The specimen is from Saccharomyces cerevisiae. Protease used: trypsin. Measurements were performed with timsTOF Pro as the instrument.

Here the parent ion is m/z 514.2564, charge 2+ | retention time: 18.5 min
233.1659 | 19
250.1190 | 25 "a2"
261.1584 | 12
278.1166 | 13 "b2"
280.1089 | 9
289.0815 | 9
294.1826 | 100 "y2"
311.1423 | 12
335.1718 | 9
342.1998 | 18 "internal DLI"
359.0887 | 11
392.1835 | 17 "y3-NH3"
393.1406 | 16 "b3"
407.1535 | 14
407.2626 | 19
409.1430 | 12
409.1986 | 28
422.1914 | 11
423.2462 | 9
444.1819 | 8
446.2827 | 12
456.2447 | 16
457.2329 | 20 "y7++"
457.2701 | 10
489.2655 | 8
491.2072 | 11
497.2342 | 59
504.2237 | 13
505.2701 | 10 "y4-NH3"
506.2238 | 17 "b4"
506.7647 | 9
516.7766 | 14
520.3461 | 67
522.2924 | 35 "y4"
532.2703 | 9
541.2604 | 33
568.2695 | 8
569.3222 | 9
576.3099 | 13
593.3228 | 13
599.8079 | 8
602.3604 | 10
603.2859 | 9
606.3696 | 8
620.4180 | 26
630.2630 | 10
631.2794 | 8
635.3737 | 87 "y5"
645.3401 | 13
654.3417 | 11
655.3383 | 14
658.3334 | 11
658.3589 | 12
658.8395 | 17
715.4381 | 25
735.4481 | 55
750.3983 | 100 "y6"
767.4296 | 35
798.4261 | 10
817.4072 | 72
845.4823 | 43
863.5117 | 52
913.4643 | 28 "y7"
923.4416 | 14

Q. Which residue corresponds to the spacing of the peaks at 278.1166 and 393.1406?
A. They sit 115.0240 apart, and that matches aspartate (D) (residue mass 115.0269).

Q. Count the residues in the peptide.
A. 8 residues in total.

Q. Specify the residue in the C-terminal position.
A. Lysine, K.

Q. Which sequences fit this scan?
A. NYDLIDFK 99%

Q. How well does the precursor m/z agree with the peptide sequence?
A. A theoretical m/z of 514.2584 puts the error at -3.9 ppm.

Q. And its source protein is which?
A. Protein transport protein SEC1 (SEC1, P30619), residues 474 to 481.